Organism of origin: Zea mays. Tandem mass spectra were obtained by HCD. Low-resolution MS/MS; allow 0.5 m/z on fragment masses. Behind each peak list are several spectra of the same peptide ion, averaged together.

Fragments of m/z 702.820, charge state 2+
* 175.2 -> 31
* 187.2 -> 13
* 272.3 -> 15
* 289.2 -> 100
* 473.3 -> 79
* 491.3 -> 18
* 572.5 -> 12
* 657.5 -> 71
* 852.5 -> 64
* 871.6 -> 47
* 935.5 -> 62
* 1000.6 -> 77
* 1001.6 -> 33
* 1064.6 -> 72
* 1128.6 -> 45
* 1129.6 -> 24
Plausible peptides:
1. IYEM(ox)MTM(ox)ALGGR | 0.50
2. IYEM(ox)M(ox)TMALGGR | 0.35
3. none of these | 0.15
Localization is not certain.
Peak labels for the first candidate: 175.2 is y1, 272.3 is y3-NH3, 289.2 is y3, 473.3 is y5, 491.3 is y9-H2O++, 852.5 is y8, 1128.6 is y10, 1129.6 is y10 13C